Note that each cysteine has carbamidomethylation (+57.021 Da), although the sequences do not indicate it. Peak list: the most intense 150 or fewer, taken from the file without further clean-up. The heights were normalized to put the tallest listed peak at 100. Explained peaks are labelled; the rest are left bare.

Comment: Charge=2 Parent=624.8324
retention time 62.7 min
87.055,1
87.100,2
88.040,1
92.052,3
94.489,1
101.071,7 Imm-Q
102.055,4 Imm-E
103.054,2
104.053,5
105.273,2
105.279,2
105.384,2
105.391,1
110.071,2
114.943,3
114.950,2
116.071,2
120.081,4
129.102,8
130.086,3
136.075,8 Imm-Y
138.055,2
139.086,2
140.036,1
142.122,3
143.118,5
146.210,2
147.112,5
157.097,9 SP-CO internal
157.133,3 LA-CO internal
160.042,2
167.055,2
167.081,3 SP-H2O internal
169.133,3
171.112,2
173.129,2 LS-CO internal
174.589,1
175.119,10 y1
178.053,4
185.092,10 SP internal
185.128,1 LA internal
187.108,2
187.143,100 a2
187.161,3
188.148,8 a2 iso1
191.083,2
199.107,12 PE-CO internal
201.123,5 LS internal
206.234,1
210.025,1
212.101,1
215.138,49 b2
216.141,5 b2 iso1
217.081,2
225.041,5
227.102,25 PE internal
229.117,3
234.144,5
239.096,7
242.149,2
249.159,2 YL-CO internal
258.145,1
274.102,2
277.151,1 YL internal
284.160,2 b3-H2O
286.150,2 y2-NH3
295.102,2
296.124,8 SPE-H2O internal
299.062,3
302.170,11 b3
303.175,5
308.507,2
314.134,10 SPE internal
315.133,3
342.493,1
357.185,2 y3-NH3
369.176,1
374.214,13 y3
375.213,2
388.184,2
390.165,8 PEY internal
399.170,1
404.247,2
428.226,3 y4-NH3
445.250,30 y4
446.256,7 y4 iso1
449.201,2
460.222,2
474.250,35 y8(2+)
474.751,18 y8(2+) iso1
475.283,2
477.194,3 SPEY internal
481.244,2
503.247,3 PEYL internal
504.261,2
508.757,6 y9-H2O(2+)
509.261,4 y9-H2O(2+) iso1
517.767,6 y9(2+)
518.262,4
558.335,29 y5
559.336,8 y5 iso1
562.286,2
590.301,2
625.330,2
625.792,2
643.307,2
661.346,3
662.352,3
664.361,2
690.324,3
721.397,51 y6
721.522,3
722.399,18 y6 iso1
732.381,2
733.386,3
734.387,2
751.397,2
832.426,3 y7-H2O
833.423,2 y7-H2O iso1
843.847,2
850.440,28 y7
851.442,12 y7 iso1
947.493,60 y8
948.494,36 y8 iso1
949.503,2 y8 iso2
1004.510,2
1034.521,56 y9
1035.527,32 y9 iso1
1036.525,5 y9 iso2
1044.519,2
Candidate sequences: {"TLSPEYLAAQR": "99%"}
Modifications: none | Chemical formula: C55H89N15O18 | Calculated mass: 1247.6510 Da | Backbone bonds with an ion: 8 of 10 | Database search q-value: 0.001 | Termini: one end was not made by the enzyme | Stretches of unproven order: T1-L2, A9-Q10

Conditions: Seawater sequentially filtered (10, 3, 0.2 µm); 0.2 µm filter proteins extracted, TCA precipitated, SDS-PAGE separated into 20 gel slices, in-gel trypsin digestion; label-free LC-MS/MS on Q Exactive. Cleavage enzyme: trypsin. The peptide ions were fragmented by HCD; the mass spectrometer was Q Exactive.